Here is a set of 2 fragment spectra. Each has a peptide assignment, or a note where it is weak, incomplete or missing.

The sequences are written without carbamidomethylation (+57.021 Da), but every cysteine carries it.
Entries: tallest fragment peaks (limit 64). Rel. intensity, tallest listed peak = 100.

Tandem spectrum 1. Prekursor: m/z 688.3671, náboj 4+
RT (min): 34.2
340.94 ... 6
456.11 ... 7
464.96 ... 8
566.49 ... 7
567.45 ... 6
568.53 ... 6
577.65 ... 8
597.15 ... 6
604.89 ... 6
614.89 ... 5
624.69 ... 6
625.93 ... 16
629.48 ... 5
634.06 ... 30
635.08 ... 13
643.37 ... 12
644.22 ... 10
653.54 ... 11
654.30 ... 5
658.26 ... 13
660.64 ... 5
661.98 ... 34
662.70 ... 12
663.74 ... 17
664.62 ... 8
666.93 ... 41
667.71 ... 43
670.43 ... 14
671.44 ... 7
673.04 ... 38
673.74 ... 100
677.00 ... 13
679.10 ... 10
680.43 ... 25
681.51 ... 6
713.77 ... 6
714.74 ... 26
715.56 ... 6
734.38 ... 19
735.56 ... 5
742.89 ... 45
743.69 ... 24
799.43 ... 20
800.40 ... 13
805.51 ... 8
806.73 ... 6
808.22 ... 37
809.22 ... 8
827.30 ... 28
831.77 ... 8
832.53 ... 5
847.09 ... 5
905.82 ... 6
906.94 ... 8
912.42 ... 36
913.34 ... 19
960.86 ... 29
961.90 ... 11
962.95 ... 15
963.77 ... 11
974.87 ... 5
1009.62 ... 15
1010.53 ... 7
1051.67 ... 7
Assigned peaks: 566.49 -> y5 | 742.89 -> y14++ | 799.43 -> y15++ | 912.42 -> y17++ | 960.86 -> y18++ | 673.04 -> y19+++ | 734.38 -> b6 | 962.95 -> b18++ | 677.00 -> y13-H2O++ | 735.56 -> b6 isotope
Assignment: CSKPTCPPPELLGGPSVFIFPPKPK
ID confidence: toss-up
Observed mass: 2749.439 Da

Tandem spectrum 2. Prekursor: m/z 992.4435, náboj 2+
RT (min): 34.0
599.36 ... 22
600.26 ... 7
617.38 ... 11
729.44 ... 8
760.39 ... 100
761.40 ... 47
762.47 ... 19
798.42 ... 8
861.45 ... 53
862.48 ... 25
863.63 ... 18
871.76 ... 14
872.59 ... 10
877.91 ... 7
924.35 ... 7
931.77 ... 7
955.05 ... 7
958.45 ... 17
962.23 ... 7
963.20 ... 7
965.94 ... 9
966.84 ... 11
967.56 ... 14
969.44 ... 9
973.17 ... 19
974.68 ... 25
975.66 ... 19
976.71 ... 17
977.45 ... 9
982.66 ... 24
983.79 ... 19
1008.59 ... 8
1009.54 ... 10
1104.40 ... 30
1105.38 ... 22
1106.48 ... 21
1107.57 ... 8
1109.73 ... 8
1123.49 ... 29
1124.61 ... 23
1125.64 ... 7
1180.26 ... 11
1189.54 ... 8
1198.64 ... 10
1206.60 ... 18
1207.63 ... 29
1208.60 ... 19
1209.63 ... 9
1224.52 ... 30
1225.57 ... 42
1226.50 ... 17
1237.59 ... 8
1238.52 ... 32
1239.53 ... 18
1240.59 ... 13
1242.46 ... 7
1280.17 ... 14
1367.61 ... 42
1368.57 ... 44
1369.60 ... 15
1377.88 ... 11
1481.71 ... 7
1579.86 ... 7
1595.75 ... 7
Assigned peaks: 760.39 -> y6 | 1008.59 -> y8 | 1238.52 -> y10 | 1367.61 -> y11 | 617.38 -> b5 | 1224.52 -> b10 | 1579.86 -> b13 | 599.36 -> b5-H2O | 729.44 -> b6-NH3 | 958.45 -> b8-H2O | 1206.60 -> b10-H2O | 1207.63 -> b10-NH3 | 861.45 -> y7 or b7 | 1123.49 -> y9 or b9 | 761.40 -> y6 isotope | 1208.60 -> b10-NH3 isotope | 1239.53 -> y10 isotope | 1368.57 -> y11 isotope
Assignment: ELFNIEN[+0.9840]DFTPEEEEK
ID confidence: long shot
Observed mass: 1982.872 Da

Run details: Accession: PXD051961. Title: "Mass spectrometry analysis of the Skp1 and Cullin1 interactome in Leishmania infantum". Sampled organism(s): Leishmania infantum. The sample: material: promastigote cells; genotype: 3xmyc-mCherry::SKP1 tagged; treatment: anti-myc pull-down, bait SKP1; extract: anti-myc immunoprecipitate, on-bead tryptic digest. Digestion: trypsin. Acquisition: CID on LTQ Orbitrap Velos. Fragments were measured at unit resolution, so match them within 0.5 m/z.